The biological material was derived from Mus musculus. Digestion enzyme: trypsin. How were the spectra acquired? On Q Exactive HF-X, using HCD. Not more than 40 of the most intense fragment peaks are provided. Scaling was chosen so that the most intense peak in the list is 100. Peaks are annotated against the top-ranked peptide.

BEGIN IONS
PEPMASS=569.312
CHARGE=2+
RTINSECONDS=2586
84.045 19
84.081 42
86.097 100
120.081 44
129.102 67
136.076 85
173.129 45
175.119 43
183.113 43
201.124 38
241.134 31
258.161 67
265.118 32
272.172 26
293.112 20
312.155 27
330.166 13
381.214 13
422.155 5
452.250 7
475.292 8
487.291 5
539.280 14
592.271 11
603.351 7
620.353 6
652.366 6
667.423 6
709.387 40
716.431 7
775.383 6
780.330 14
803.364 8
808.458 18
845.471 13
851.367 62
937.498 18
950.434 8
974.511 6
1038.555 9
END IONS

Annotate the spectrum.
381.214 y3 +YAK; 452.250 y4 +A; 539.280 y5 +S; 652.366 y6 +L; 709.387 y7 +G; 808.458 y8 +V; 937.498 y9 +E; 1038.555 y10 +T; 201.124 b2 +VT; 330.166 b3 +E; 129.102 y1-H2O; 183.113 b2-H2O; 312.155 b3-H2O; 173.129 a2; 84.045 imm E-H2O; 84.081 imm K-NH3; 86.097 imm L/I; 136.076 imm Y

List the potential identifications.
VTEVGLSAYAK
Confidence in the match: very high, 99%
Other possibilities: n/a

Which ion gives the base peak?
m/z 86.097, ion imm L/I, the immonium ion of leucine or isoleucine.

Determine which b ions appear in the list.
b2 and b3.

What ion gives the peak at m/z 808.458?
m/z 808.458 is labelled y8, which refers to the last 8 residues (VGLSAYAK), charge 1+.